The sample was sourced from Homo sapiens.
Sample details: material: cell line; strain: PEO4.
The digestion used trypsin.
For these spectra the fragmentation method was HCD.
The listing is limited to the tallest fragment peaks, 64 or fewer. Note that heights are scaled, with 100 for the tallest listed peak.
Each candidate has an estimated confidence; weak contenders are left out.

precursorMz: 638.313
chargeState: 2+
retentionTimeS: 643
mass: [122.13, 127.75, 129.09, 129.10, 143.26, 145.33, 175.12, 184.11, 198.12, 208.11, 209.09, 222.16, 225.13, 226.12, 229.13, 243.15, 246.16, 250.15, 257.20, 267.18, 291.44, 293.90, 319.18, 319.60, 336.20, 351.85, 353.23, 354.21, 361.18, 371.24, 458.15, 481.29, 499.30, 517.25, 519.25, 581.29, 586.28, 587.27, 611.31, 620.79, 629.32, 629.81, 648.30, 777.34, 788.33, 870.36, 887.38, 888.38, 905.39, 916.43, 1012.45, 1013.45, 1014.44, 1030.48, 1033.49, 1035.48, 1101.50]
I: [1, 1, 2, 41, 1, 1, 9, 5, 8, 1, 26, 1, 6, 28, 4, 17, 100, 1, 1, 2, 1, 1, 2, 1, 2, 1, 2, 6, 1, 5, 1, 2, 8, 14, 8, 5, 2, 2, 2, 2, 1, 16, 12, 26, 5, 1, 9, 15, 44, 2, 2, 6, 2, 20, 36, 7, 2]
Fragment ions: 246.16 y2, 905.39 y8, 1033.49 y9, 226.12 b2-NH3, 777.34 y7, 1030.48 b9, 243.15 b2, 629.81 prec-NH3++, 888.38 y8-NH3, 517.25 y9++, 648.30 y6, 887.38 y8-H2O, 175.12 y1, 519.25 y5, 499.30 b4, 354.21 b3-NH3, 225.13 b2-H2O, 1013.45 b9-NH3, 371.24 b3, 581.29 y10++, 229.13 y2-NH3, 353.23 b3-H2O, 481.29 b4-H2O, 611.31 b5-NH3, 257.20 internal KK, 361.18 y3, 629.32 prec-H2O++
Best candidate: NKKQEESADAR 90%
PTMs: none
Formula: C50H86N18O21
Share of listed intensity explained: 76%
Residues whose order the peaks leave open: S7-A8